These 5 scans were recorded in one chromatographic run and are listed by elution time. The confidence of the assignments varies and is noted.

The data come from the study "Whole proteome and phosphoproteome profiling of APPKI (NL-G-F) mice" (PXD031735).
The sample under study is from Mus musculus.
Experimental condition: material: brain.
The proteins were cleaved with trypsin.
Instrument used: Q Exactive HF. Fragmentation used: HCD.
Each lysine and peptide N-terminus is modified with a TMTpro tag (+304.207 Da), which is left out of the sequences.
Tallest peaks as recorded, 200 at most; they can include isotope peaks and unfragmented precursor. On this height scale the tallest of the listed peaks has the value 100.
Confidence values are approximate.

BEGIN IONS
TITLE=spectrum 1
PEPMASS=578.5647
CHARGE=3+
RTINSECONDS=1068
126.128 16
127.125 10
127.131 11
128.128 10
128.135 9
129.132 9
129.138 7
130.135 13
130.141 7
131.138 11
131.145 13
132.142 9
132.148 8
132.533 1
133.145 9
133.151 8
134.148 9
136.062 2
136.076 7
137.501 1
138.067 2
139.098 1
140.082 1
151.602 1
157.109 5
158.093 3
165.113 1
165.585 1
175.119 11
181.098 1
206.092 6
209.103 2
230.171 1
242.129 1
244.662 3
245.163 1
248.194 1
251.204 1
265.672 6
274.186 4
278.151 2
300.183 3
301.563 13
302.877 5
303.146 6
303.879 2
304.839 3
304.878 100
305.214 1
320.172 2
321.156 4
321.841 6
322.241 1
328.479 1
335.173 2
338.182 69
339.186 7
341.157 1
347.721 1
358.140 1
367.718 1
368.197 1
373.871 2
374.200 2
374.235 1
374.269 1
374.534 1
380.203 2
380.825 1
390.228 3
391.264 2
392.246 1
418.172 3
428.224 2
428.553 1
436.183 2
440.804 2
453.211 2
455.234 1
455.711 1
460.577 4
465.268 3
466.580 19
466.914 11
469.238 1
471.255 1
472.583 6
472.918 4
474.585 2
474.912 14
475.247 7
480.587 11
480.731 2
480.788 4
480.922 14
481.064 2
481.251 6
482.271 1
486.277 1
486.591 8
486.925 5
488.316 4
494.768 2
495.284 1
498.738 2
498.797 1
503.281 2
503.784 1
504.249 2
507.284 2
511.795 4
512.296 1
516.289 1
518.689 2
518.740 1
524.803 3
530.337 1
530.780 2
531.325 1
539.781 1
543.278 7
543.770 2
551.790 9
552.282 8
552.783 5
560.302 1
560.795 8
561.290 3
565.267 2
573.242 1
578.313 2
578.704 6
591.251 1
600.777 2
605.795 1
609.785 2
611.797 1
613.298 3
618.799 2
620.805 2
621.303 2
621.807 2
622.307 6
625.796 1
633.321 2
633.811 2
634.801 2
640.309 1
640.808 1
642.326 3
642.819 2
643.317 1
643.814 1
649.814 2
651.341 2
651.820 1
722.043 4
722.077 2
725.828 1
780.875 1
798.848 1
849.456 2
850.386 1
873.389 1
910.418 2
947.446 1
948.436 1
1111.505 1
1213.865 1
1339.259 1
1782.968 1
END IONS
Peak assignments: no ion series assigned
Top candidate: unidentified

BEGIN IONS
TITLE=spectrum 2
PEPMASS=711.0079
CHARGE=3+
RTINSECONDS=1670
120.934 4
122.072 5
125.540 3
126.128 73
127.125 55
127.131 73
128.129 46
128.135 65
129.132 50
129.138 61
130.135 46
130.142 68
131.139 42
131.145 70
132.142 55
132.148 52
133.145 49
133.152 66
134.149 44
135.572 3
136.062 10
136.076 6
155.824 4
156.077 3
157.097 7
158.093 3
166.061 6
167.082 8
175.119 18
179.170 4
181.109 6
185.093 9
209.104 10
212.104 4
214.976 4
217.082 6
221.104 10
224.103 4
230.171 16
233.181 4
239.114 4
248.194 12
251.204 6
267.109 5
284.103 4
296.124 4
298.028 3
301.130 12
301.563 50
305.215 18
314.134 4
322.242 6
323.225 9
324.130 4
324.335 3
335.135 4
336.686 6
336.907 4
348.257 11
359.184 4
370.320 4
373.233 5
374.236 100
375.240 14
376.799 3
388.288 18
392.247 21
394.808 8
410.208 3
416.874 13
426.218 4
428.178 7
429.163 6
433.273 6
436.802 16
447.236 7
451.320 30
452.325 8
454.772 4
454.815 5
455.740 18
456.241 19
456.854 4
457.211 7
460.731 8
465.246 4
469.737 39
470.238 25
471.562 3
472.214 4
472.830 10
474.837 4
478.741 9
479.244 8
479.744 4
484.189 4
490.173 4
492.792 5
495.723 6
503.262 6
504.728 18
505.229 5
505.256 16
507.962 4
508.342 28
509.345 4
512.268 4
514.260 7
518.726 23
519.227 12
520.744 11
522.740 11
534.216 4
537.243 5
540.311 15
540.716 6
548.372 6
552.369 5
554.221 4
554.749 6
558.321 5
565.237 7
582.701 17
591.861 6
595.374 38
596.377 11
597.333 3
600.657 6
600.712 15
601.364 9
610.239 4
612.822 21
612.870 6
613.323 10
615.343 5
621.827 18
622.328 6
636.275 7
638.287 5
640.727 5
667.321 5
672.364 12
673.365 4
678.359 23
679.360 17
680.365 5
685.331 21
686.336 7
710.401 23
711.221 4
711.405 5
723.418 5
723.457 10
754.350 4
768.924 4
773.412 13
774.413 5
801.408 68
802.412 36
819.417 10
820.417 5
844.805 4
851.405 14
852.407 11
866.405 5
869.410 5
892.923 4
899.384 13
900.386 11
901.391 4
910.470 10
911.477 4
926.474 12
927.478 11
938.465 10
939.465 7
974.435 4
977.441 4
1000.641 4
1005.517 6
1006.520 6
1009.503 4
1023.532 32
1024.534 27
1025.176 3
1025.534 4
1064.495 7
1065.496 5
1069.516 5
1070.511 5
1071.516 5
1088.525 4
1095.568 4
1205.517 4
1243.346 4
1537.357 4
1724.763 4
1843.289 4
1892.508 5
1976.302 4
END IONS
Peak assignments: no ion series assigned
Top candidate: unassigned

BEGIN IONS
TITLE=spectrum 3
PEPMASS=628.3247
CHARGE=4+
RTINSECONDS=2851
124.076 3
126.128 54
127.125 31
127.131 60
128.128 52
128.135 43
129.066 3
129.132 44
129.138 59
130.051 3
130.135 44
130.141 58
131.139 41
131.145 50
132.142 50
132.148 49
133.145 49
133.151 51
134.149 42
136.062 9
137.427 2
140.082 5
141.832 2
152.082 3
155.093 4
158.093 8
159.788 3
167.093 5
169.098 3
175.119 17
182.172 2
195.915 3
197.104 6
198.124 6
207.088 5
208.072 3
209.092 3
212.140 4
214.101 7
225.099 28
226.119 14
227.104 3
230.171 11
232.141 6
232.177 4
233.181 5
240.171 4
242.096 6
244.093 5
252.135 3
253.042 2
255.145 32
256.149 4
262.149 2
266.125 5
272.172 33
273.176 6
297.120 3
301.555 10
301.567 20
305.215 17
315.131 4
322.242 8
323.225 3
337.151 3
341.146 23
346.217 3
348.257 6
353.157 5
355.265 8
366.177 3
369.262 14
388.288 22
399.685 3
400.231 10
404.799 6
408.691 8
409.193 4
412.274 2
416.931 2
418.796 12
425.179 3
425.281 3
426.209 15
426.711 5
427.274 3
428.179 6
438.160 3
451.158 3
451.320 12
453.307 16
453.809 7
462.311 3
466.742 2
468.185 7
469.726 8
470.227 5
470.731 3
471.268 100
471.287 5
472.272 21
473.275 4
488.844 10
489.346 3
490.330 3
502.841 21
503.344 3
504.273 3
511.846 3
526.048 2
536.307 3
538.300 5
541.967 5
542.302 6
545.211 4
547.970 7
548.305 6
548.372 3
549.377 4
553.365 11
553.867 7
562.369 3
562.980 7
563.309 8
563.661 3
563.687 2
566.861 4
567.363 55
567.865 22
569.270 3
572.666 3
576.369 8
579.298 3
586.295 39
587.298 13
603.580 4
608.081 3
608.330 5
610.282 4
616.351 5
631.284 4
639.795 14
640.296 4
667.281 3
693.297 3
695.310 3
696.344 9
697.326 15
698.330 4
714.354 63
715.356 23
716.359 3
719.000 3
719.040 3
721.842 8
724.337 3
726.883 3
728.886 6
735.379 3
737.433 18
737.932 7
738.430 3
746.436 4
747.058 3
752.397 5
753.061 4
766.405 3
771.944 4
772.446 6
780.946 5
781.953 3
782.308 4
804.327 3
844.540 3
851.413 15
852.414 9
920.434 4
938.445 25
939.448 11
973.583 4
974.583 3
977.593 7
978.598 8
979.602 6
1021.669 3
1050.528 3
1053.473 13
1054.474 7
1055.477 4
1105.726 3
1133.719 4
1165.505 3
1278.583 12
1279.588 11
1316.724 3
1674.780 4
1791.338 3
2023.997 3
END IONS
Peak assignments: 175.12 [y1], 272.17 [y2], 400.23 [y3], 471.27 [y4], 586.30 [y5], 714.35 [y6], 851.41 [y7], 426.21 [y7²⁺], 938.45 [y8], 469.73 [y8²⁺], 1053.47 [y9], 1278.58 [y11], 639.80 [y11²⁺], 369.26 [b1²⁺], 418.80 [b2²⁺], 616.35 [b5²⁺], 158.09 [y1-NH3], 255.15 [y2-NH3], 569.27 [y5-NH3], 696.34 [y6-H2O], 697.33 [y6-NH3], 920.43 [y8-H2O], 631.28 [y11-NH3²⁺], 695.31 [y12-H2O²⁺], 1674.78 [y15-H3PO4], 453.31 [b3-H3PO4²⁺], 502.84 [b4-H3PO4²⁺], 1133.72 [b5-H3PO4], 567.36 [b5-H3PO4²⁺], 737.43 [b8-H3PO4²⁺], 780.95 [b9-H3PO4²⁺], 603.58 [p-H3PO4⁴⁺], 197.10 [internal-SH-CO], 198.12 [internal-PQ-CO], 207.09 [internal-SH-H2O], 209.09 [internal-EP-H2O], 225.10 [internal-SH], 226.12 [internal-PQ], 227.10 [internal-EP], 244.09 [internal-QD], 266.13 [internal-HQ], 315.13 [internal-QDA], 341.15 [internal-PQD], 353.16 [internal-SHQ], 428.18 [internal-PQDS], 468.19 [internal-QDSH], 693.30 [internal-PQDSHQ], 305.22 [tag ion], 126.13 [reporter], 127.13 [reporter], 127.13 [reporter], 128.13 [reporter], 128.14 [reporter], 129.13 [reporter], 129.14 [reporter], 130.14 [reporter], 130.14 [reporter], 131.14 [reporter], 131.15 [reporter], 132.14 [reporter], 132.15 [reporter], 133.15 [reporter], 133.15 [reporter], 134.15 [reporter], 256.15 [y2-NH3+i], 273.18 [y2+i], 426.71 [y7²⁺+i], 453.81 [b3-H3PO4²⁺+i], 470.23 [y8²⁺+i], 470.73 [y8²⁺+2i], 472.27 [y4+i], 473.28 [y4+2i], 503.34 [b4-H3PO4²⁺+i], 567.87 [b5-H3PO4²⁺+i], 587.30 [y5+i], 640.30 [y11²⁺+i], 698.33 [y6-NH3+i], 715.36 [y6+i], 716.36 [y6+2i], 737.93 [b8-H3PO4²⁺+i], 738.43 [b8-H3PO4²⁺+2i], 852.41 [y7+i], 939.45 [y8+i], 1054.47 [y9+i], 1055.48 [y9+2i], 1279.59 [y11+i]
Top candidate: KVS(ph)VEPQDSHQDAQPR isolated at M+1 (confidence 90%)
Calculated mass: 2508.2619 Da

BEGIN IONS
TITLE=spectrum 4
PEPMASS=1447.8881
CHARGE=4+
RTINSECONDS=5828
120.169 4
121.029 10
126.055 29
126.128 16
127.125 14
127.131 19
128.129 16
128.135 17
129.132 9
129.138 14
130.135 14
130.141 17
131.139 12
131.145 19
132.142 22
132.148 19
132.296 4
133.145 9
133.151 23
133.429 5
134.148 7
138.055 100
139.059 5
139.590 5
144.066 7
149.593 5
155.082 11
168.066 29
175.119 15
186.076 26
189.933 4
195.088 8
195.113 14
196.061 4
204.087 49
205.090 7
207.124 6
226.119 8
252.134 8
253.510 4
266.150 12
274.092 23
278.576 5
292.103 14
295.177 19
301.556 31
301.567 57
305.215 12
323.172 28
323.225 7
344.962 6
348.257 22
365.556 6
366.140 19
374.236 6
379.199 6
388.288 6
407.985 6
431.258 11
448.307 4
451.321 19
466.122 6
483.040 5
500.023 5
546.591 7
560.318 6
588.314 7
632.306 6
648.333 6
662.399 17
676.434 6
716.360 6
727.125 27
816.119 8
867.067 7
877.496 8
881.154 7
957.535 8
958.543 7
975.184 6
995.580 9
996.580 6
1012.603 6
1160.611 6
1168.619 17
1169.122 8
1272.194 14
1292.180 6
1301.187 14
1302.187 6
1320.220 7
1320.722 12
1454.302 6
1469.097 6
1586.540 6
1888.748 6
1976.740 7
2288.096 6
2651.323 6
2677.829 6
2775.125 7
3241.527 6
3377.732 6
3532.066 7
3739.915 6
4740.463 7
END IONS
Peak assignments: no ion series assigned
Top candidate: no reliable match

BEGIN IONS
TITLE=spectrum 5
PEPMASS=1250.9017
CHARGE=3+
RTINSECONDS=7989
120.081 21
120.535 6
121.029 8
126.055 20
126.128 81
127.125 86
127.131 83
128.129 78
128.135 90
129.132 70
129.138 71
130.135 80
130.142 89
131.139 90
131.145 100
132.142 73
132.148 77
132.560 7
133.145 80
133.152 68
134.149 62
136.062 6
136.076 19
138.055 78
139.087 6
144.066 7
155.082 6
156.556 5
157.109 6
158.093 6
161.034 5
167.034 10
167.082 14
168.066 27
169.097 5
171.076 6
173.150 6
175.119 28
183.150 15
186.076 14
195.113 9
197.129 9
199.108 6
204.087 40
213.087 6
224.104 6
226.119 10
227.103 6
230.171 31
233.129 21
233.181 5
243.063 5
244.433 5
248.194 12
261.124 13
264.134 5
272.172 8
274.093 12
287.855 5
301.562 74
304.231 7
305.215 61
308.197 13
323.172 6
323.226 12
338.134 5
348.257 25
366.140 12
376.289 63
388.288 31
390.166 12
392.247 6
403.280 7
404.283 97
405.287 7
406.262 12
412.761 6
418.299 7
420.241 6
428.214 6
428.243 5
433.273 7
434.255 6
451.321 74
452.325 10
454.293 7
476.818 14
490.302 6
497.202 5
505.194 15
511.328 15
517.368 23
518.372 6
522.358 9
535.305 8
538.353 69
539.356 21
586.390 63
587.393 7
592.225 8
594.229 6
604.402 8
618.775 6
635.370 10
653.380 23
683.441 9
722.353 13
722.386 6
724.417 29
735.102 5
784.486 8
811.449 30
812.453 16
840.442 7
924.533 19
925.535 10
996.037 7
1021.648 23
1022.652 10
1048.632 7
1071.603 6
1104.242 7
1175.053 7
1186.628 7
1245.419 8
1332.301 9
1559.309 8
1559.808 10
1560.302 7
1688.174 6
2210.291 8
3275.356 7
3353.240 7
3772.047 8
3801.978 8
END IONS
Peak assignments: no ion series assigned
Top candidate: unknown